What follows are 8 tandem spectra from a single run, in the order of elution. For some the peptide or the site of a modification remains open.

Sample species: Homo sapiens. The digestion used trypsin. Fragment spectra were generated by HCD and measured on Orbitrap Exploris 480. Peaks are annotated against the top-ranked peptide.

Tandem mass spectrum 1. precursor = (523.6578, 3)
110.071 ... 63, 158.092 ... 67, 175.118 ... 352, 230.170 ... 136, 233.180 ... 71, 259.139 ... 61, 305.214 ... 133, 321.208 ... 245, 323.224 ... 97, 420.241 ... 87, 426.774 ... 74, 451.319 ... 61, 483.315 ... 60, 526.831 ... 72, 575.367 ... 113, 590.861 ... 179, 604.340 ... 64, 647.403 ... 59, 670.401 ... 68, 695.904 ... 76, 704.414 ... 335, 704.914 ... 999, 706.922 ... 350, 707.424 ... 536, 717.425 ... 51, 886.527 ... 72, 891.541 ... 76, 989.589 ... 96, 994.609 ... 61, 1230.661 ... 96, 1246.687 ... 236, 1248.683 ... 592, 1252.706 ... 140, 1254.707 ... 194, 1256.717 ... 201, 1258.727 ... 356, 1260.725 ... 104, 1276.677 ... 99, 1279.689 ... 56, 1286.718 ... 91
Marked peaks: y1 +R 175.118; y5 604.340; y6 +I 717.425; y7^2 +K[TMTpro] 575.367; b1 +[TMTpro]-D 420.241; b2^2 +K[TMTpro] 426.774; b3^2 +I 483.315; b4^2 +S 526.831; b5^2 +Q 590.861; b6^2 +L 647.403; y1-17 158.092; y2-17 259.139; whole tag 305.214
Possible peptides: {"[TMTpro]-DK[TMTpro]ISQLTR": "99%"}

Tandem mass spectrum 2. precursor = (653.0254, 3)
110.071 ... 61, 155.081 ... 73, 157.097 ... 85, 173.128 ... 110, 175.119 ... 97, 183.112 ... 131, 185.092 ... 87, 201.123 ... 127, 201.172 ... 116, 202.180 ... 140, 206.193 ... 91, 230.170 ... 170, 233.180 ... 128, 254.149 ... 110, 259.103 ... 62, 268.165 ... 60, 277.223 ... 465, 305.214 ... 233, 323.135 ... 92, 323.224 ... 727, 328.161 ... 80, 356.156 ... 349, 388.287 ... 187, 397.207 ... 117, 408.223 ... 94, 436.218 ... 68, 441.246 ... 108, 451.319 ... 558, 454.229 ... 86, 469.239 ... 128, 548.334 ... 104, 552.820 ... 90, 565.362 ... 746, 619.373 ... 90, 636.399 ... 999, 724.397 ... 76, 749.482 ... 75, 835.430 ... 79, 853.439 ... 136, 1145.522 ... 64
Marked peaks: y1 +K[TMTpro] 451.319; y2 +N 565.362; y3 +A 636.399; y4 +I 749.482; y8^2 552.820; b2 +VT 201.123; b8 724.397; b9 +E 853.439; y2-17 548.334; y3-17 619.373; b2-18 183.112; b3-18 254.149; b9-18 835.430; a2 173.128; internal GP 155.081; internal PS-28 157.097; internal PS 185.092; internal SGN 259.103; internal PGL 268.165; internal PSGN 356.156; internal PGLE 397.207; internal PSGNI 469.239; whole tag 305.214
Possible peptides: {"VTAQGPGLEPSGNIANK[TMTpro]": "90%"}

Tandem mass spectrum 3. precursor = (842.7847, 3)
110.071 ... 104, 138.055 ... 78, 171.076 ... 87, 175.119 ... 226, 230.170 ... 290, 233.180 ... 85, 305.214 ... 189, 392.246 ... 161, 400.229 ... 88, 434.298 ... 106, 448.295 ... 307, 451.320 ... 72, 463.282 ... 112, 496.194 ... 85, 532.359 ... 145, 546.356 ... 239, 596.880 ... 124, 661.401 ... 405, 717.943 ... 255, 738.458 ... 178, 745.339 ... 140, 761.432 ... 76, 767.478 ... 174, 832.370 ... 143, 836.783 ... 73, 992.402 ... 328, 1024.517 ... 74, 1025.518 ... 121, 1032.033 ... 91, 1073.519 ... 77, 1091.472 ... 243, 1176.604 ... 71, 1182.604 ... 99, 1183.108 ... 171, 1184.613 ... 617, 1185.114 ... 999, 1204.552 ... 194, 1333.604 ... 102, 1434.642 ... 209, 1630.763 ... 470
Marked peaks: y1 +R 175.119; y4 +GPA 400.229; y7 +GQC[Carbamidomethyl] 745.339; y8 +S 832.370; y9 +C[Carbamidomethyl] 992.402; y10 +V 1091.472; y11 +L 1204.552; y12 +E 1333.604; y13 +T 1434.642; y15 +PV 1630.763; y16^2 +K[TMTpro] 1032.033; b1 +[TMTpro]-S 392.246; b2 +A 463.282; b3^2 +K[TMTpro] 448.295; b5^2 +PV 546.356; b6^2 +T 596.880; b7^2 +E 661.401; b8^2 +L 717.943; b9^2 +V 767.478; precursor-17^3 836.783; whole tag 305.214
Possible peptides: {"[TMTpro]-SAK[TMTpro]PVTELVC[Carbamidomethyl]SGQC[Carbamidomethyl]GPAR via the M+1 peak": "99%"}

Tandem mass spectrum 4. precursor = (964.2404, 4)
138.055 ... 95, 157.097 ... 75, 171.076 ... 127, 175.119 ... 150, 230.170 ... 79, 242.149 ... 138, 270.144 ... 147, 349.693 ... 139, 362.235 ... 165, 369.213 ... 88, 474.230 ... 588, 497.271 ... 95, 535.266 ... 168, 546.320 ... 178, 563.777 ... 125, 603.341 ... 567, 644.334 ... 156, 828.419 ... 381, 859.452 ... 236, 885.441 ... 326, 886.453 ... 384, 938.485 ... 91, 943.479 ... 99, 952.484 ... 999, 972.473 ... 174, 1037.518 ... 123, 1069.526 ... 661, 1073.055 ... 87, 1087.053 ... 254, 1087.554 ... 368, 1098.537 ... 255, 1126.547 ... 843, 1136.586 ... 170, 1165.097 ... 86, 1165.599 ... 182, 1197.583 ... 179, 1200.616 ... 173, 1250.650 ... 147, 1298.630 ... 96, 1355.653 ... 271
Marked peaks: y1 +R 175.119; y4 +P[Oxidation]GE 474.230; y6 +GL 644.334; y8 +PS 828.419; y9 +G 885.441; y10 +S 972.473; y11 +P 1069.526; y11^2 535.266; y12 +G 1126.547; y12^2 563.777; y13 +A 1197.583; y14 +T 1298.630; y15 +G 1355.653; b1 +[TMTpro]-G 362.235; b3 +PS 546.320; b4 +G 603.341; b7 +P[Oxidation]P[Oxidation]G 886.453; b12^2 859.452; b14^2 +GE 952.484; b16^2 +P[Oxidation]G 1037.518; b17^2 +V 1087.053; b18^2 +V 1136.586; b19^2 +G 1165.097; b20^2 +A 1200.616; b14-18^2 943.479; internal GV 157.097; internal GP[Oxidation] 171.076; internal P[Oxidation]GV 270.144; internal P[Oxidation]GVV 369.213; internal P[Oxidation]GVVGA 497.271; b17^2 iso1 1087.554; b19^2 iso1 1165.599
Possible peptides: {"[TMTpro]-GPSGP[Oxidation]P[Oxidation]GP[Oxidation]DGNK[TMTpro]GEP[Oxidation]GVVGAVGTAGPSGPSGLP[Oxidation]GER": "70%"}

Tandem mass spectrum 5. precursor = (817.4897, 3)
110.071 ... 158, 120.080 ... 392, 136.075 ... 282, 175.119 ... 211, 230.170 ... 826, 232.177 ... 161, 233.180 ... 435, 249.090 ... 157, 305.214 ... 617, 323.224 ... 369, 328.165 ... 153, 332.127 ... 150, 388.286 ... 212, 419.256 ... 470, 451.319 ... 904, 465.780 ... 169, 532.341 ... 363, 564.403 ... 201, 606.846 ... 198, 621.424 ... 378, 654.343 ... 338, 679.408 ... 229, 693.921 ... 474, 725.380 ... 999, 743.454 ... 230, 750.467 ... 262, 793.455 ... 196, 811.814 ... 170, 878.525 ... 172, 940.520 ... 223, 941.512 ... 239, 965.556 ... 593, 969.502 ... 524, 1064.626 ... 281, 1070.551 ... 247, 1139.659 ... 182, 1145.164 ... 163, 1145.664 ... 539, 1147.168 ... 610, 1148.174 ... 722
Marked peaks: none
Possible peptides: no confident match

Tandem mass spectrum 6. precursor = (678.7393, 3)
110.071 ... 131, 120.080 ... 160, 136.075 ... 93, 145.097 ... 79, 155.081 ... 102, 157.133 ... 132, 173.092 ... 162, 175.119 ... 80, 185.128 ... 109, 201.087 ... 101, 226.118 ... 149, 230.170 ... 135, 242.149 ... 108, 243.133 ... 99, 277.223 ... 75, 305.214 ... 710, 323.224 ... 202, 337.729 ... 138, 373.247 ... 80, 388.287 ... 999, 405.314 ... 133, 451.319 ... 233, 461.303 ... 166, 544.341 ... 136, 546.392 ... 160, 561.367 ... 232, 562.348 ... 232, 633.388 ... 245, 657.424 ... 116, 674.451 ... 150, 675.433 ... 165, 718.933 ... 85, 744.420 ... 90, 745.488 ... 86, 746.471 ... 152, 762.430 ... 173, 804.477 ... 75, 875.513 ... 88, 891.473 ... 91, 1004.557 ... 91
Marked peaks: y1 +K[TMTpro] 451.319; b3 +AK[TMTpro]E 633.388; b4 +E 762.430; b5 +L 875.513; b6 +E 1004.557; b7^2 +K[TMTpro] 718.933; b4-18 744.420; whole tag 305.214
Possible peptides: {"AK[TMTpro]EELEK[TMTpro]M[Oxidation]K[TMTpro]": "90%"}

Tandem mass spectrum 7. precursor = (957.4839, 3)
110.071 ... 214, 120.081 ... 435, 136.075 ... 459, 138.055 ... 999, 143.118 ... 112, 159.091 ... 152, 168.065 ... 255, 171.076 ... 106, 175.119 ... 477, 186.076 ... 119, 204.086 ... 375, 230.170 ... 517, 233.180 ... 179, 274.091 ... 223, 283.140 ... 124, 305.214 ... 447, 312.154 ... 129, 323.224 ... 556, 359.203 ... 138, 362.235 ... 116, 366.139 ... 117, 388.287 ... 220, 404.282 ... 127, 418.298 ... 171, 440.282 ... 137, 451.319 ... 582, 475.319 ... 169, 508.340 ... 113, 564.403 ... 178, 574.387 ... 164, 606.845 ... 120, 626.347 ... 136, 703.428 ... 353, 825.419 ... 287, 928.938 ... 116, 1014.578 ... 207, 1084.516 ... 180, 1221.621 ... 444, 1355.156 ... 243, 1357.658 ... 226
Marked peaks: y1 +R 175.119; y3 +PS 359.203; y11 1221.621; y17^2 928.938; y20^2 +PVD 1084.516; b1 +[TMTpro]-G 362.235; b2 +L 475.319; b3 +V 574.387; b4 +E 703.428; b7 +PVD 1014.578; internal PVD 312.154; Imm-Y 136.075; whole tag 305.214
Possible peptides: {"[TMTpro]-GLVEPVDVVDNADGTQTVNYVPSR with a sodium ion in place of a proton (+21.982 Da) (unlocalised)": "40%"}

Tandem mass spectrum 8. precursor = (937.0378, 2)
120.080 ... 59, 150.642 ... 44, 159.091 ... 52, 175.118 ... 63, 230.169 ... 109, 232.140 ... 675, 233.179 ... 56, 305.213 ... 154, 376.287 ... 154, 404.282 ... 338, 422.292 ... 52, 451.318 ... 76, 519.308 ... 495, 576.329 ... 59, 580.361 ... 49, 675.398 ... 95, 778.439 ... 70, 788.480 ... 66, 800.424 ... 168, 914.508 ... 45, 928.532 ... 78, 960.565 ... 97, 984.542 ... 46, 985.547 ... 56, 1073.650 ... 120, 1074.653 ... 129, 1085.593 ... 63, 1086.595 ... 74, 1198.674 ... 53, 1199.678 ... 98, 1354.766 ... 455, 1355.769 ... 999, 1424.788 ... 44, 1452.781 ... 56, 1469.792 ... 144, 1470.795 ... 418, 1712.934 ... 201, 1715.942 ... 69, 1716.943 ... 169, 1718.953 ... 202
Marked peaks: y1 +R 175.118; y2 +G 232.140; y8 800.424; y10 +AL 984.542; y11 +T 1085.593; y12 +L 1198.674; y14 +GV 1354.766; y15 +N[Deamidated] 1469.792; b1 +[TMTpro]-V 404.282; b2 +N[Deamidated] 519.308; b3 +G 576.329; b4 +V 675.398; b5 +L 788.480; b7 +TA 960.565; b8 +L 1073.650; a1 376.287; whole tag 305.213; y10 iso1 985.547; b8 iso1 1074.653; y11 iso1 1086.595
Possible peptides: {"[TMTpro]-VN[Deamidated]GVLTALPVSVADGR": "99%"}